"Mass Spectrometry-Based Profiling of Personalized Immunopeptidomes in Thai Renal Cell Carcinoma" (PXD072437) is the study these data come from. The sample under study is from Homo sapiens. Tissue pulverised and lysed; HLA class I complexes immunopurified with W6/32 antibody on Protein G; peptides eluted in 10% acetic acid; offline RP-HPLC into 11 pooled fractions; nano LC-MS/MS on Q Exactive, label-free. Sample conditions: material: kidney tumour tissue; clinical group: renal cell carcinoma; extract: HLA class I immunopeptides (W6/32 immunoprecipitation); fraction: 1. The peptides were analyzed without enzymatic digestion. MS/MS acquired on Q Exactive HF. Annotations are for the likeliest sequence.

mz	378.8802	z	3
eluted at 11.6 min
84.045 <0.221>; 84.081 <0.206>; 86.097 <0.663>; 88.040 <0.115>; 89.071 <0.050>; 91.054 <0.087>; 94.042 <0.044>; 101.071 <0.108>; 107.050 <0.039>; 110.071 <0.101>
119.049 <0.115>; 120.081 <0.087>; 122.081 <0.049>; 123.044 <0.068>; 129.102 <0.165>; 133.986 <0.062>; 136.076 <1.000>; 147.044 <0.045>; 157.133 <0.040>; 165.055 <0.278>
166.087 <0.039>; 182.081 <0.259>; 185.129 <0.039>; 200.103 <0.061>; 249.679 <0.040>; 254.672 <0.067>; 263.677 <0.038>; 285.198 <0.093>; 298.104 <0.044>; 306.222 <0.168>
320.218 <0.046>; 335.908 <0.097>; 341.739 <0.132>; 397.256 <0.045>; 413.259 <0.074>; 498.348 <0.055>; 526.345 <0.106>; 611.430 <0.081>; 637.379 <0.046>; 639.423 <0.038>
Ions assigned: immonium Q-17 84.05 | immonium K-17 84.08 | immonium L/I 86.10 | immonium D 88.04 | immonium Q 101.07 | immonium Y 136.08 | int(IA-28) 157.13 | y1 182.08 | int(IA) 185.13 | int(AQ) 200.10 | b4-18(2+) 254.67 | b4(2+) 263.68 | b5(2+) 320.22 | b3 413.26 | a4 498.35 | b4 526.35 | a5 611.43 | b5 639.42
Plausible peptides: {"RQKLIAQDY": "fairly high"}
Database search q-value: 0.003 | Taxon: Homo sapiens | Observed mass: 1133.619 Da